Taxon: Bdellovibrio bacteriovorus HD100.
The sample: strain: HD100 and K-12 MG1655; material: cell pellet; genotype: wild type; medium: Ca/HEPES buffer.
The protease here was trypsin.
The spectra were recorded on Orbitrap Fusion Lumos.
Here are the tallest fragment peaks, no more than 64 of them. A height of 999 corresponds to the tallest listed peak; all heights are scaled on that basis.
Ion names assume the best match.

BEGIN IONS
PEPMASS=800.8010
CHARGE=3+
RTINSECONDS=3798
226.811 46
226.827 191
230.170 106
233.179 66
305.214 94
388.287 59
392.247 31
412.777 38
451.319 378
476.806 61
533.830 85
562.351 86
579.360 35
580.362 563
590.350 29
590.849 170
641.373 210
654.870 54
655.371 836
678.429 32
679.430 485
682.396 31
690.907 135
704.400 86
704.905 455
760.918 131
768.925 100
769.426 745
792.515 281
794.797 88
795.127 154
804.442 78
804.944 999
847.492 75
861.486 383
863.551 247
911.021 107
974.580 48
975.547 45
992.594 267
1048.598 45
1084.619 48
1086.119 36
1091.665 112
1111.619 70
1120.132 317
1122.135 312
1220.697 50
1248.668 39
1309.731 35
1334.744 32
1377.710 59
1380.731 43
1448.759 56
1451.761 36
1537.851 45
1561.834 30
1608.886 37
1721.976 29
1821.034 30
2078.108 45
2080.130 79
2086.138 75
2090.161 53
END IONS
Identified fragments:
451.319	y1
580.362	y2
679.430	y3
792.515	y4
863.551	y5
992.594	y6
1091.665	y7
1220.697	y8
1334.744	y9
392.247	b1
412.777	b2(2+)
476.806	b4(2+)
533.830	b5(2+)
590.849	b6(2+)
1309.731	b7
655.371	b7(2+)
704.905	b8(2+)
1537.851	b9
769.426	b9(2+)
1608.886	b10
804.944	b10(2+)
1721.976	b11
861.486	b11(2+)
1821.034	b12
911.021	b12(2+)
975.547	b13(2+)
562.351	y2-H2O
974.580	y6-H2O
760.918	b9-NH3(2+)
794.797	prec-H2O(3+)
795.127	prec-NH3(3+)
305.214	whole tag
Possible peptides:
#1 [TMTpro]-SK[TMTpro]GANNEVEALVEK[TMTpro] | 99%
Calculated monoisotopic mass: 2399.3842 Da; Intensity explained: 73%; Bonds covered: 12 of 13; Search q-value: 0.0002; Protein match: Highly similar to B. subtilis Jag protein (jag, Q6MGL4); Residues: 12-25; Measured neutral mass: 2399.381 Da; Residues the ladder does not order: G3-A4